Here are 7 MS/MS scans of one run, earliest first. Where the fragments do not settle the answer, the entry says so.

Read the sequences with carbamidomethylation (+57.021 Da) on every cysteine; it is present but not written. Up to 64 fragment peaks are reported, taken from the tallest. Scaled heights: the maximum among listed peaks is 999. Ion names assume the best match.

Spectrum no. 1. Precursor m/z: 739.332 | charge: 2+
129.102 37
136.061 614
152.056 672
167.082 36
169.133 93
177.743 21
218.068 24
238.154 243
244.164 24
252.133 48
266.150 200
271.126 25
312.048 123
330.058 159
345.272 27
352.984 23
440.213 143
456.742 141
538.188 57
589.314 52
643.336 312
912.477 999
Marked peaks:
- 129.102: y1-H2O
- 244.164: y2
- 456.742: y10^2
- 589.314: y13-H3PO4^2
- 643.336: y7
- 912.477: y10
Best candidate: SDS[+79.9663]PVPTAPTSGGPK
ID confidence: possible

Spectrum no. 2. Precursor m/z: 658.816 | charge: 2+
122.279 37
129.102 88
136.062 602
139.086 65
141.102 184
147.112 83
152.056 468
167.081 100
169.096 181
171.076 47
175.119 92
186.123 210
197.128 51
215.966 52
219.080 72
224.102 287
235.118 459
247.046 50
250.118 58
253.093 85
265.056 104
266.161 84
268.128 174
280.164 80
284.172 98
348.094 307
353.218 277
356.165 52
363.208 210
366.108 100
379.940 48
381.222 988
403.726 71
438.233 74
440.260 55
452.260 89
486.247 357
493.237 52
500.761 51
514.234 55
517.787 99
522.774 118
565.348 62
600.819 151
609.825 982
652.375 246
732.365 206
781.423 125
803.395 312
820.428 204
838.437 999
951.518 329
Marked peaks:
- 129.102: y1-H2O
- 141.102: internal AP-CO
- 147.112: y1
- 167.081: b2-H3PO4
- 169.096: internal AP
- 235.118: internal PH
- 247.046: b2-H2O
- 265.056: b2
- 266.161: y2-H2O
- 268.128: b3-H3PO4
- 284.172: y2
- 348.094: b3-H2O
- 366.108: b3
- 381.222: y3
- 438.233: b5-H3PO4
- 452.260: y4
- 517.787: y10-H2O^2
- 565.348: y5
- 609.825: prec-H3PO4^2
- 652.375: y6
- 781.423: y7
- 820.428: y8-H2O
- 838.437: y8
- 951.518: y9
Best candidate: S[+79.9663]PTLGESLAPHK
ID confidence: probable
Explained intensity: 60%; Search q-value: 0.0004; Termini: one end was not made by the enzyme

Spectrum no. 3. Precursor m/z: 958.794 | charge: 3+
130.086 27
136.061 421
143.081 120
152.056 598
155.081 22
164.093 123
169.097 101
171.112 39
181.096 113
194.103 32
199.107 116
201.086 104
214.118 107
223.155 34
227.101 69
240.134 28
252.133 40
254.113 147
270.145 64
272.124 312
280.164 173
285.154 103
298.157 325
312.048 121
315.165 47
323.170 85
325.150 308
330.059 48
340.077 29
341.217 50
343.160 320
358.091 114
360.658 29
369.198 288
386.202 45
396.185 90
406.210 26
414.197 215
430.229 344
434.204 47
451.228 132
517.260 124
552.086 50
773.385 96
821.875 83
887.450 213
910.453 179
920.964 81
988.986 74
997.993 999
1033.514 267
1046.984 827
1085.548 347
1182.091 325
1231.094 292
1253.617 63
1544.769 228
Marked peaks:
- 130.086: y1-NH3
- 143.081: internal AA
- 155.081: internal PG
- 169.097: internal AP
- 171.112: internal VA
- 181.096: internal PT-H2O
- 199.107: internal PT
- 201.086: b2
- 214.118: internal AAA
- 240.134: internal AAP
- 252.133: internal PGP
- 254.113: b3-H2O
- 270.145: internal APT
- 272.124: b3
- 285.154: internal AAAA
- 315.165: y3-H2O
- 323.170: internal APGP
- 325.150: b4-H2O
- 343.160: b4
- 386.202: a5
- 396.185: b5-H2O
- 414.197: b5
- 430.229: y4
- 451.228: internal PGPAQ
- 517.260: y5
- 821.875: y16^2
- 887.450: y9
- 920.964: y19-H3PO4^2
- 997.993: y21-H3PO4^2
- 1046.984: y21^2
- 1085.548: y11
- 1182.091: y25-H3PO4^2
- 1231.094: y25^2
- 1544.769: y16-H3PO4
Best candidate: EAAAAPTVAPGPAQPGHVS[+79.9663]PTPATTSPGEK
ID confidence: probable
Explained intensity: 67%; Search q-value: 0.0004; Termini: one end was not made by the enzyme

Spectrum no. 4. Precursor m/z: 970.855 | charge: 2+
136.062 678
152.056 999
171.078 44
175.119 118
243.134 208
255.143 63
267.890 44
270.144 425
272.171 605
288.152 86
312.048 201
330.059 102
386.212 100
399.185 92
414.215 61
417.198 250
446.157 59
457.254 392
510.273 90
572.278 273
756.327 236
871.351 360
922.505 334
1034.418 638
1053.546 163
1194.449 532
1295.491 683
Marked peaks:
- 175.119: y1
- 243.134: internal LE
- 255.143: y2-NH3
- 270.144: b3-H2O
- 272.171: y2
- 288.152: b3
- 386.212: y3
- 399.185: b4-H2O
- 417.198: b4
- 457.254: y4
- 572.278: y5
- 756.327: y7-H3PO4
- 871.351: y8-H3PO4
- 1034.418: y9-H3PO4
- 1194.449: y10-H3PO4
- 1295.491: y11-H3PO4
Best candidate: SSLEMTCYDS[+79.9663]DDANPR
ID confidence: confident
Explained intensity: 65%; Termini: one end was not made by the enzyme

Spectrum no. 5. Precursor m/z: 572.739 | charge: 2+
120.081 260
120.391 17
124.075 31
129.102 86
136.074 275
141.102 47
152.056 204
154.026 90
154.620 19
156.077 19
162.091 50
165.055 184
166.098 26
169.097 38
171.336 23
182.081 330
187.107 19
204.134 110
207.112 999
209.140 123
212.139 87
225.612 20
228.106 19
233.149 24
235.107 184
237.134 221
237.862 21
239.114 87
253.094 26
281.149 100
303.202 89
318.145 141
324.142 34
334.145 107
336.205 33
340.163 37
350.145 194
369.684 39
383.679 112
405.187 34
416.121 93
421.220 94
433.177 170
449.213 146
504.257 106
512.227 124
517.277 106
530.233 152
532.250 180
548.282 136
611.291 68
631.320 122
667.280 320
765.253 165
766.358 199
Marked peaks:
- 120.081: F immonium
- 136.074: Y immonium
- 182.081: y1
- 207.112: a2
- 209.140: internal HV-CO
- 235.107: b2
- 237.134: internal HV
- 253.094: internal DH
- 281.149: y2
- 318.145: b3-H3PO4
- 334.145: b6-H3PO4^2
- 336.205: internal HVV
- 350.145: internal PDH
- 383.679: b7-H3PO4^2
- 416.121: b3
- 449.213: internal PDHV
- 517.277: y4
- 548.282: internal PDHVV
- 667.280: b6-H3PO4
- 765.253: b6
- 766.358: b7-H3PO4
Best candidate: SFT[+79.9663]PDHVVY
ID confidence: probable
Explained intensity: 63%; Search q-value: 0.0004; Termini: one end was not made by the enzyme

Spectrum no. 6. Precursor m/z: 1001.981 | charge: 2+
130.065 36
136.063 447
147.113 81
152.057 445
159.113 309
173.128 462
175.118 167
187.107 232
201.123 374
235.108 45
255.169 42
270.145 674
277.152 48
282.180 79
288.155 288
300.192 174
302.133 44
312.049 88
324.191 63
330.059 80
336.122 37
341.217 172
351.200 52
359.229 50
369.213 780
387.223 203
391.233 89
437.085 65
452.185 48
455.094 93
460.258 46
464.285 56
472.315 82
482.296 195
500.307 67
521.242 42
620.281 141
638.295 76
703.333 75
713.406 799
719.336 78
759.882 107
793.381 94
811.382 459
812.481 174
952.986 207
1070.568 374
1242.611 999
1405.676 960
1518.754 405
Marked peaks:
- 147.113: y1
- 159.113: internal SV-CO
- 173.128: a2
- 187.107: internal SV
- 201.123: b2
- 270.145: b3-H2O
- 277.152: y2-NH3
- 282.180: internal ISV-H2O
- 288.155: b3
- 300.192: internal ISV
- 359.229: a4
- 369.213: b4-H2O
- 387.223: b4
- 391.233: y3
- 460.258: y4-H3PO4
- 472.315: a5
- 482.296: b5-H2O
- 500.307: b5
- 703.333: y12-H3PO4^2
- 713.406: y6-H3PO4
- 759.882: y13-H3PO4^2
- 793.381: y6-H2O
- 811.382: y6
- 812.481: y7-H3PO4
- 952.986: prec-H3PO4^2
- 1070.568: y9-H3PO4
- 1242.611: y11-H3PO4
- 1405.676: y12-H3PO4
- 1518.754: y13-H3PO4
Best candidate: SISVLYGDEEVPRS[+79.9663]PFK
ID confidence: confident
Explained intensity: 79%; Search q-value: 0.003; Termini: one end was not made by the enzyme

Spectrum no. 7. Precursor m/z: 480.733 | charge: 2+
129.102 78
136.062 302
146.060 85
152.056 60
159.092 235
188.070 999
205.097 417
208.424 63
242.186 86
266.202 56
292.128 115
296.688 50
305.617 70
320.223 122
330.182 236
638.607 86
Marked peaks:
- 159.092: W immonium
- 205.097: y1
- 242.186: b2
- 292.128: y2
Best candidate: KLS[+79.9663]FLSW
ID confidence: probable
Competing matches: KLSFLS[+79.9663]W, unlikely
The doubt is over which residue is modified.
Explained intensity: 28%; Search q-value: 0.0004; Termini: one end was not made by the enzyme

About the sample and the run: Organism(s): Homo sapiens. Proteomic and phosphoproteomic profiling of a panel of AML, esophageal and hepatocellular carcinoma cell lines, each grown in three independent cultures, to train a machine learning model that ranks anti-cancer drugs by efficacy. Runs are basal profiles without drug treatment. Sample details: material: cancer cell line. The digest was prepared with trypsin. The spectra were recorded on Q Exactive Plus.